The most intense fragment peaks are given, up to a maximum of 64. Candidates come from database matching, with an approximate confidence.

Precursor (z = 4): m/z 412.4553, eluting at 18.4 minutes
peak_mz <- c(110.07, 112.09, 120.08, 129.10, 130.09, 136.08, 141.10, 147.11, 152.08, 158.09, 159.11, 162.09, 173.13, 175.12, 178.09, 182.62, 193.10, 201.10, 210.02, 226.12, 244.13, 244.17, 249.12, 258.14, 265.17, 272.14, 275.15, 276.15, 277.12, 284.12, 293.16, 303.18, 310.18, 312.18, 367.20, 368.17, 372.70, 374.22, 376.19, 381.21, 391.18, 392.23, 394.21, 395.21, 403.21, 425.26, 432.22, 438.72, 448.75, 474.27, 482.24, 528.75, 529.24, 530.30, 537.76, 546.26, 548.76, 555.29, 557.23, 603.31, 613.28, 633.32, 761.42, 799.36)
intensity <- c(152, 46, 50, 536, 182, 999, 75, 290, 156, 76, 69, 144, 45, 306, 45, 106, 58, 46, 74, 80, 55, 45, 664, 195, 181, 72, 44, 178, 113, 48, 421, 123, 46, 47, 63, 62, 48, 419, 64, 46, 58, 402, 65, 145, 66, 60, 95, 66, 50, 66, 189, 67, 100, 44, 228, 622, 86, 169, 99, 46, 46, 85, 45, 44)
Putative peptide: [Acetyl]-HLVYESDKNKDEK 0.99
Modifications: acetylation on the N-terminus | Formula: C71H111N19O26 | Backbone bonds with an ion: 10 of 12 | Species: Homo sapiens
Explained peaks:
136.08	immonium Y
129.10	y1-H2O
293.16	b2
374.22	b3-H2O
392.23	b3
147.11	y1
537.76	y9-H2O^2+
258.14	y2-H2O
482.24	y8^2+
130.09	y1-NH3
265.17	a2
276.15	y2
555.29	b4
152.08	a1
110.07	immonium H
633.32	y5
438.72	y7^2+
391.18	y3
244.13	int. DK
372.70	y6-NH3^2+
381.21	y6^2+
761.42	y6
275.15	b2-H2O

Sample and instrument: Source organism: Homo sapiens. Recorded for this sample: clinical group: histologically normal; time: adult; material: testis; extract: SDS-PAGE gel protein fractionation; method: gel fractionation, LTQ Orbitrap Elite; fraction: 16. Proteolysis was carried out with trypsin. Fragmentation by HCD.